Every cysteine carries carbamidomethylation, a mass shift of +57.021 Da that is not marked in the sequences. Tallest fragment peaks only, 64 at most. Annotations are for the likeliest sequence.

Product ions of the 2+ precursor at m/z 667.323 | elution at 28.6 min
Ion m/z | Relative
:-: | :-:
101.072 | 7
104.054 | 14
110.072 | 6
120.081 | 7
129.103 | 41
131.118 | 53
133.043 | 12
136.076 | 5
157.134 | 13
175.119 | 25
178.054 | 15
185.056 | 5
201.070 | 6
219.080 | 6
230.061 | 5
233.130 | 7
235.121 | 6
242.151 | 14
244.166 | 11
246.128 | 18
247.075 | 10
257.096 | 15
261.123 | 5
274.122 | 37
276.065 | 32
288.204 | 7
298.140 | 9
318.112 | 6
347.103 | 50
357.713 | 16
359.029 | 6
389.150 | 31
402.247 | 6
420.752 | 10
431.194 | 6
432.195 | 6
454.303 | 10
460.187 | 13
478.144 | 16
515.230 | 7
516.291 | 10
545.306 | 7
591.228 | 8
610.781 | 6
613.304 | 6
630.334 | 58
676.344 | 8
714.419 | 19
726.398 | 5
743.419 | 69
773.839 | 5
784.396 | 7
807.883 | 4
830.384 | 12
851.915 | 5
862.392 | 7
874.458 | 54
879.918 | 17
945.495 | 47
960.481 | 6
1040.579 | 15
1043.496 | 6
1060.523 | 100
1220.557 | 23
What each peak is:
ion	m/z
immonium M	104.054
immonium C(cam)	133.043
y1	175.119
a2	246.128
b2	274.122
int CD	276.065
y2	288.204
int DAM	318.112
int CDA	347.103
b3	389.150
y3	402.247
int DAMI	431.194
a4	432.195
b4	460.187
int CDAM	478.144
y4	516.291
b5	591.228
y10 2+	610.781
y5-NH3	613.304
y5	630.334
y6-NH3	726.398
y6	743.419
y7	874.458
y8	945.495
y9-NH3	1043.496
y9	1060.523
y10	1220.557
Putative IDs:
1. ICDAMINNNLR [near certain]
Monoisotopic mass: 1332.6278 Da; Bonds covered: 10 of 10; Taxon: Homo sapiens; Observed mass: 1332.631 Da

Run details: organism=Homo sapiens. Conditions of this sample: strain: HUVEC; material: endothelial cell lysate immunoprecipitate; treatment: VEGF; time: 60 min; method: nanoLC-MS/MS Q Exactive, label-free DDA. MS2 fragmentation method: HCD.